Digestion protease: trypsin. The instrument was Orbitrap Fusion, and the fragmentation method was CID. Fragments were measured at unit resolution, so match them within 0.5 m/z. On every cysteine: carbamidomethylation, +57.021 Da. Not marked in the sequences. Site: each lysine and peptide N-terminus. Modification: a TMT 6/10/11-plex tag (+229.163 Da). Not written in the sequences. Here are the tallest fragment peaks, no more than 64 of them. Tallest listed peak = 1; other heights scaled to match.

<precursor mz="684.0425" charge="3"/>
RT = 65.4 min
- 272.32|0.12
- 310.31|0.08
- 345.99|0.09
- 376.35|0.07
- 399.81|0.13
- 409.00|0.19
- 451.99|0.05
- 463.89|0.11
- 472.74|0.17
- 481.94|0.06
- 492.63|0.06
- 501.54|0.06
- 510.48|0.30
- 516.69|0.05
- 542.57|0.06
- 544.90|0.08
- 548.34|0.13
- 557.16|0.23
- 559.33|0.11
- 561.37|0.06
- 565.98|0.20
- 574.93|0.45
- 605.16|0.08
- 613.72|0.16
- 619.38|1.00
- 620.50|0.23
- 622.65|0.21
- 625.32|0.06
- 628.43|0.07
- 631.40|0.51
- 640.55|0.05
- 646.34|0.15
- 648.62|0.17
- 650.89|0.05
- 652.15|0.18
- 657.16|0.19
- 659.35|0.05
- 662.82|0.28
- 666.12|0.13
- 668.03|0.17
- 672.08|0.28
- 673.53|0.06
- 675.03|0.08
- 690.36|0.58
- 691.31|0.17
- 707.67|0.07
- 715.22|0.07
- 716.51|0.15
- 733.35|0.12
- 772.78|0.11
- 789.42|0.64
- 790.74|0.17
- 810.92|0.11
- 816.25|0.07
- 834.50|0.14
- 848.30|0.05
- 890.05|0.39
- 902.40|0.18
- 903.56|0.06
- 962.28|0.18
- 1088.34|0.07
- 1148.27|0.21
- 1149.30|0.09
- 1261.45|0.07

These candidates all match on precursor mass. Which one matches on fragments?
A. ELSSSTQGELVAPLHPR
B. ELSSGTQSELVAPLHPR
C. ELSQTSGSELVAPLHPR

The peptide is ELSSSTQGELVAPLHPR (A).

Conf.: confident, 99%
Identified fragments: 272.32 -> y2, 310.31 -> y5++, 409.00 -> y3, 451.99 -> y8++, 510.48 -> b8++, 544.90 -> y10++, 559.33 -> b3, 565.98 -> b9-H2O++, 574.93 -> b9++, 619.38 -> y5, 620.50 -> y5 isotope, 631.40 -> b10++, 646.34 -> b4, 659.35 -> y12++, 690.36 -> y6, 691.31 -> y6 isotope, 715.22 -> b5-H2O, 716.51 -> b12++, 733.35 -> b5, 789.42 -> y7, 816.25 -> b6-H2O, 834.50 -> b6, 890.05 -> b15++, 902.40 -> y8, 903.56 -> y8 isotope, 962.28 -> b7, 1088.34 -> y10, 1148.27 -> b9, 1149.30 -> b9 isotope, 1261.45 -> b10